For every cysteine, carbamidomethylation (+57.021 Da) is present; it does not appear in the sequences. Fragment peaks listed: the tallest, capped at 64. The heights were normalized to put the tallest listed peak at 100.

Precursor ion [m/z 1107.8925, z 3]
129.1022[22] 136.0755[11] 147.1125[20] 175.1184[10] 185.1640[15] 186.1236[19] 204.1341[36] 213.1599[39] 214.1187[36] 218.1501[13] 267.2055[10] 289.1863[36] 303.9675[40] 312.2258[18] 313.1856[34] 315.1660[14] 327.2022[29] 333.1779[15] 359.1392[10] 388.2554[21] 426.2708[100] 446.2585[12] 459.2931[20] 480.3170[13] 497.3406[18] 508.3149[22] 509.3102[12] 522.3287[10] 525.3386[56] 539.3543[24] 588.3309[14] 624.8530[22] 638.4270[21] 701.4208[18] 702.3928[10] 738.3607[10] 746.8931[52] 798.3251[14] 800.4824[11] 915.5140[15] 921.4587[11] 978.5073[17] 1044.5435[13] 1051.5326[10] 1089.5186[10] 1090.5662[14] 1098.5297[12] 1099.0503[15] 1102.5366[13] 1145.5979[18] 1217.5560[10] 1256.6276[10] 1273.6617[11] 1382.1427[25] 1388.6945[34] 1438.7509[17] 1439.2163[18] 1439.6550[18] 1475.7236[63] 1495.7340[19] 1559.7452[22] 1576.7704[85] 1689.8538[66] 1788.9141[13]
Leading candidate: RRPVVVEPISDEDWYLFCGDTVEILEGK
Match confidence: probable, 90%
Mods: only the fixed ones
Calculated mass: 3320.6387 Da
Explained intensity: 25%
Organism: Homo sapiens
Neutral mass: 3320.656 Da
Stretches of unproven order: R1-D11, E12-D13, W14-Y15, L16-F17, C18-D20, T21-E23
Matched peaks:
- y1, 147.1125
- y2, 204.1341
- y3, 333.1779
- y4, 446.2585
- b11 2+, 624.8530
- b13 2+, 746.8931
- b15 2+, 921.4587
- b17 2+, 1051.5326
- b20 2+, 1217.5560
- b23 2+, 1382.1427
- b26 2+, 1559.7452
- y1-H2O, 129.1022
- y2-H2O, 186.1236
- y3-H2O, 315.1660
- b13-NH3, 1475.7236
- b13-NH3 2+, 738.3607
- imm. Y, 136.0755
Likely interfering peptide: VLVNVLTSDQTEDVLEAVAAK [z=2] - b2 213.1599, y2 218.1501, y3 289.1863, b3 312.2258, y4 388.2554, b4 426.2708, y5 459.2931, b5 525.3386, y6 588.3309, y8 800.4824, y9 915.5140, y11 1145.5979, y12 1273.6617, y15 1576.7704, y16 1689.8538, y17 1788.9141

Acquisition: The sample was taken from Homo sapiens. The sample: strain: RD cell line; EV-A71 strain H; material: cells; medium: DMEM with 2% FBS; treatment: EV-A71 infection + Pien Tze Huang; dose: 20 µg/mL Pien Tze Huang; MOI 0.01; time: 24 h. enzyme=trypsin. Fragmentation by HCD; spectra measured on Q Exactive HF.